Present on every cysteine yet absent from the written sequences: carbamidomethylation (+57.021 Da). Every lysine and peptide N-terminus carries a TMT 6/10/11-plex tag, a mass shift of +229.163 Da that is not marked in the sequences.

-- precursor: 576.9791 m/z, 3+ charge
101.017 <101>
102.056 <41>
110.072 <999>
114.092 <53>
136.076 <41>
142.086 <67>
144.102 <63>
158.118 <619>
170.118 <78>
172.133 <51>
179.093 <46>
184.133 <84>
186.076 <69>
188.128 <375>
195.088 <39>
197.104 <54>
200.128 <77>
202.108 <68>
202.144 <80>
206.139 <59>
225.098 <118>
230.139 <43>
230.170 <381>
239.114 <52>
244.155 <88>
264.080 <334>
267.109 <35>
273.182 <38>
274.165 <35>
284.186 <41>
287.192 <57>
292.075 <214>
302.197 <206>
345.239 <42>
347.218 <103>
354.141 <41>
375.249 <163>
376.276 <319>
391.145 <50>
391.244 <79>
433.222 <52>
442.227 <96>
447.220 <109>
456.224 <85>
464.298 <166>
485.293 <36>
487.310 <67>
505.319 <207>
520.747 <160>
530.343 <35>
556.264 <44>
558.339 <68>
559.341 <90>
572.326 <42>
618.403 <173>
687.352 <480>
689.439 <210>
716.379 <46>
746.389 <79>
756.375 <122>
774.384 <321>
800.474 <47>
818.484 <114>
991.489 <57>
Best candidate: GPTSDSHEALEK [0.99]
Formula: C68[13C]8H123N17[15N]2O26
Calculated mass: 1727.9096 Da
Matched intensity: 54%
Bond coverage: 10 of 11
Observed mass: 1727.915 Da
Assignments:
imm. H	110.072
b(5)	687.352
intact tag	230.170
b(6)	774.384
y(1)	376.276
y(4)	689.439
y(2)	505.319
y(3)	618.403
b(8)^2	520.747
b(6)-H2O	756.375
internal-SH	225.098
y(5)	818.484
b(7)-H2O^2	447.220
y(2)-H2O^2	244.155
b(7)^2	456.224
a(6)	746.389
y(2)-H2O	487.310
b(1)	287.192
internal-SH-CO	197.104
internal-HE-CO	239.114
internal-TSDS	391.145
y(5)-H2O	800.474
b(9)^2	556.264
b(4)	572.326
imm. E	102.056
internal-SHE	354.141
b(3)	485.293
internal-HE	267.109

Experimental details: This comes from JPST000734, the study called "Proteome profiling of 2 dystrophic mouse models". The origin of the sample is Mus musculus. Experimental condition: strain: C57BL/6 background; material: tibialis anterior muscle; health: mixed: healthy and Duchenne muscular dystrophy models; time: 80 weeks of age; multiplexed genotypes: wild type, mdx, mdx52 (3 mice each); fraction: IEF fraction 61. Proteins were proteolysed with trypsin. Fragmentation: HCD; instrument: Q Exactive.